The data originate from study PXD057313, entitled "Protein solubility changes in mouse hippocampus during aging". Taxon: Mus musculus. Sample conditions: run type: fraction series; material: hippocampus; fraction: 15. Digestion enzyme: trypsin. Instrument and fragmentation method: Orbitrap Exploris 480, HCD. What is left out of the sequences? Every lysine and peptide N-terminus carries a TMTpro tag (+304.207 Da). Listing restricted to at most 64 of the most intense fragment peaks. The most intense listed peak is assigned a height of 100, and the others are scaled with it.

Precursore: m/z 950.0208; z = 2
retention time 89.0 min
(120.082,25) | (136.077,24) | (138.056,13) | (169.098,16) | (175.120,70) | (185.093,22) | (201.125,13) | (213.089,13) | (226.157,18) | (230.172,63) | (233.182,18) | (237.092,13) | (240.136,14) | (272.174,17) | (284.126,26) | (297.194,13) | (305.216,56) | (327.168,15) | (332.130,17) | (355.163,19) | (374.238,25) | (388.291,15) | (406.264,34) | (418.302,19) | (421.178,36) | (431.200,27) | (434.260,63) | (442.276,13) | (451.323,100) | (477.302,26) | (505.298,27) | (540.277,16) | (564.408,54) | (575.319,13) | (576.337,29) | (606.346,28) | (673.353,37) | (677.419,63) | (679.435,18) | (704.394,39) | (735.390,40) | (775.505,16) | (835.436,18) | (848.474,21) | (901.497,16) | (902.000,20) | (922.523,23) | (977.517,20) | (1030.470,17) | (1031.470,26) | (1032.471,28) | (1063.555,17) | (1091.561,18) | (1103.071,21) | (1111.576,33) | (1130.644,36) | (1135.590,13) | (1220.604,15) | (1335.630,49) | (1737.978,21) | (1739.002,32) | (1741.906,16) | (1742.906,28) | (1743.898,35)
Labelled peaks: {"451.323": "y1", "564.408": "y2", "679.435": "y3", "922.523": "y5", "406.264": "b1", "477.302": "b2", "606.346": "b3", "735.390": "b4", "848.474": "b5", "977.517": "b6", "1091.561": "b7", "1220.604": "b8", "1335.630": "b9", "305.216": "tag ion"}
Likeliest peptide: TAEELENEDLK (99%)
Modifications: only the fixed ones
Formula: C69[13C]14H137N15[15N]4O30
Explained intensity: 29%
Cleavages seen: 10 of 10
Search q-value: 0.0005
Observed mass: 1898.027 Da
Residues whose order the peaks leave open: none